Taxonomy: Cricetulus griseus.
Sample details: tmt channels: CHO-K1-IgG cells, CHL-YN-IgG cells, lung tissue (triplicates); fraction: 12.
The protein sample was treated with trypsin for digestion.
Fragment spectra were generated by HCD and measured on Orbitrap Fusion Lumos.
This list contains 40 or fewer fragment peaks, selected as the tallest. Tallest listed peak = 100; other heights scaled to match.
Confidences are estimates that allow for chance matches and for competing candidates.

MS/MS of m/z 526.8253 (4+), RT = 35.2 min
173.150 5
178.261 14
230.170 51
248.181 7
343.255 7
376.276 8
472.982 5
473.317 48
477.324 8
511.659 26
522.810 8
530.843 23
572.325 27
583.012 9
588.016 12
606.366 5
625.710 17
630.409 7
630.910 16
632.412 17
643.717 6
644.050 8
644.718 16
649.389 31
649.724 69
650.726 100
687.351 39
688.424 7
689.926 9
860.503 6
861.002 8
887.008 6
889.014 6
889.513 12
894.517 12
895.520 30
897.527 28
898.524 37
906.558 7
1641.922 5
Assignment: [TMT6plex]-LNDDK[TMT6plex]PK[TMT6plex]ETK[TMT6plex], probability 99%
Modified residues: a TMT 6/10/11-plex tag on the N-terminus, a TMT 6/10/11-plex tag on K5, a TMT 6/10/11-plex tag on K7 and a TMT 6/10/11-plex tag on K10; Elemental formula: C82[13C]16H166N18[15N]4O27; Monoisotopic mass: 2103.2711 Da; Precursor error: +0.5 ppm; Intensity explained: 34%; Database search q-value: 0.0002; Organism: Cricetulus griseus; Observed mass: 2103.272 Da
Matched peaks: 376.276 is y_1, 477.324 is y_2, 606.366 is y_3, 530.843 is y_5 2+, 473.317 is y_6 3+, 511.659 is y_7 3+, 588.016 is y_9 3+, 343.255 is b_1, 572.325 is b_3, 687.351 is b_4, 522.810 is b_5 2+, 230.170 is cleaved tag